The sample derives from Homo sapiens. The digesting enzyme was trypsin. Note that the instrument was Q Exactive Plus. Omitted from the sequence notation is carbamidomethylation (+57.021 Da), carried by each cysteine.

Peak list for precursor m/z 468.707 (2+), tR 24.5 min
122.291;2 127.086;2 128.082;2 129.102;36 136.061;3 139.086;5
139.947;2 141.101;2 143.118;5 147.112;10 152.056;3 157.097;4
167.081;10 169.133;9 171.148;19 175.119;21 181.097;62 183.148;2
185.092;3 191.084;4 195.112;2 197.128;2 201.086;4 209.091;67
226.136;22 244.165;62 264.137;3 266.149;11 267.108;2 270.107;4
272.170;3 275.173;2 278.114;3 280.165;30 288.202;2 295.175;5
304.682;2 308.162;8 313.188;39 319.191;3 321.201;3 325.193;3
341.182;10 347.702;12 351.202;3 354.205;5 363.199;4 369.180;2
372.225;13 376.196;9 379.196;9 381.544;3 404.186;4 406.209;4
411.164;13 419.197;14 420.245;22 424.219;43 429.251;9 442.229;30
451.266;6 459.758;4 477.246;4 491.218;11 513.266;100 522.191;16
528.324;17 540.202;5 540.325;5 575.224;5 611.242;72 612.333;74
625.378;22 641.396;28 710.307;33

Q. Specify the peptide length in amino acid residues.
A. Residue count: 8.

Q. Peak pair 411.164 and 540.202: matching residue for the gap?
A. The gap equals 129.038 and corresponds to glutamate (E), which has a residue mass of 129.043.

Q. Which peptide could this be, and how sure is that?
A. EPVAES(+79.97)PK, 99%

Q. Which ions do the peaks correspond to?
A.
- y5-H3PO4, 513.266
- y6-H3PO4, 612.333
- y5, 611.242
- b2-H2O, 209.091
- y2, 244.165
- y3-H3PO4, 313.188
- y1-H2O, 129.102
- y6, 710.307
- y4-H3PO4, 442.229
- y4-H2O, 522.191
- y3, 411.164
- y1, 147.112
- b4-H2O, 379.196
- internal-PV-CO, 169.133
- b3-H2O, 308.162
- y4, 540.202
- y7 2+, 404.186
- internal-AE, 201.086
- internal-PV, 197.128